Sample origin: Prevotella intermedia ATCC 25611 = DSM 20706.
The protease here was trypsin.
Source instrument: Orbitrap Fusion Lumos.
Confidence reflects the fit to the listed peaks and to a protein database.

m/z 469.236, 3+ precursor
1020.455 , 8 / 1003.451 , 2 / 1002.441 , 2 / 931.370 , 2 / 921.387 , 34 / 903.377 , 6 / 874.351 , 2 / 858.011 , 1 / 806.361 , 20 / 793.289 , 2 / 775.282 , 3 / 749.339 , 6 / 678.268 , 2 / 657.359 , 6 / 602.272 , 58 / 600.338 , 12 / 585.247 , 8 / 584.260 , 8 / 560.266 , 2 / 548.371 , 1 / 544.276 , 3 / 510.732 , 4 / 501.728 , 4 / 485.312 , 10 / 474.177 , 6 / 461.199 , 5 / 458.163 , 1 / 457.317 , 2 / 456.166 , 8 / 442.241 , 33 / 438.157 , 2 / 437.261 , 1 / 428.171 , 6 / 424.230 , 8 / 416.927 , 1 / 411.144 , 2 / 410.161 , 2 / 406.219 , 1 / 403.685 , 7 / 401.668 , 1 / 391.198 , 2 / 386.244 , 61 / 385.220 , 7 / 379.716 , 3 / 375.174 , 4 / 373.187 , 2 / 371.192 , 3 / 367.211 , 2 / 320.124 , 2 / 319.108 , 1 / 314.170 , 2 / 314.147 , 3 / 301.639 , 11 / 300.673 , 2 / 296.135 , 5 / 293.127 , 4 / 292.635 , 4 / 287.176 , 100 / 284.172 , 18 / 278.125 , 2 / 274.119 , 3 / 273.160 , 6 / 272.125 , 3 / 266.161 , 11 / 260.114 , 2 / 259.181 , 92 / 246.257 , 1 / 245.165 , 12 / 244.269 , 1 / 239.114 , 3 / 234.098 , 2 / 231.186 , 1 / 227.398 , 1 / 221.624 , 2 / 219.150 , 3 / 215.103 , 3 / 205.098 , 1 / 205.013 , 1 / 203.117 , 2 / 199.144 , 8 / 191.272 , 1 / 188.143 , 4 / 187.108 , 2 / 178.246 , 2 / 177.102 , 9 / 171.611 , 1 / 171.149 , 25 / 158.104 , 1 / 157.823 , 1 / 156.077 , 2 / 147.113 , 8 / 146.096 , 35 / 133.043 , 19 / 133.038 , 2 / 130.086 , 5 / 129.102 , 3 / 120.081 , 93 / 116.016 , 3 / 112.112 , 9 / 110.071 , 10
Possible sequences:
1. (+26.02)-LFVVDGFC(+57.02)GTHK, 90%
Modifications: an acetaldehyde adduct on the N-terminus and carbamidomethylation on C8; Monoisotopic mass: 1404.6860 Da; Matched intensity: 85%; Cleavages seen: 10 of 11; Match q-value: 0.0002
Assignments:
* 147.113 = y1
* 284.172 = y2
* 385.220 = y3
* 442.241 = y4
* 221.624 = y4 2+
* 602.272 = y5
* 301.639 = y5 2+
* 749.339 = y6
* 375.174 = y6 2+
* 806.361 = y7
* 403.685 = y7 2+
* 921.387 = y8
* 461.199 = y8 2+
* 1020.455 = y9
* 510.732 = y9 2+
* 560.266 = y10 2+
* 287.176 = b2
* 386.244 = b3
* 485.312 = b4
* 600.338 = b5
* 657.359 = b6
* 129.102 = y1-H2O
* 130.086 = y1-NH3
* 266.161 = y2-H2O
* 367.211 = y3-H2O
* 424.230 = y4-H2O
* 584.260 = y5-H2O
* 585.247 = y5-NH3
* 292.635 = y5-H2O 2+
* 293.127 = y5-NH3 2+
* 903.377 = y8-H2O
* 1002.441 = y9-H2O
* 501.728 = y9-H2O 2+
* 112.112 = a1
* 259.181 = a2
* 457.317 = a4
* 171.149 = internal VV-CO
* 177.102 = internal GF-CO
* 187.108 = internal VD-CO
* 199.144 = internal VV
* 205.098 = internal GF
* 215.103 = internal VD
* 239.114 = internal TH
* 272.125 = internal VDG
* 278.125 = internal GTH-H2O
* 296.135 = internal GTH
* 314.170 = internal VVD
* 319.108 = internal C(+57.02)GT
* 320.124 = internal DGF
* 371.192 = internal VVDG
* 456.166 = internal C(+57.02)GTH
* 110.071 = H immonium
* 120.081 = F immonium
* 133.043 = C(cam) immonium
* 1003.451 = y9-H2O 13C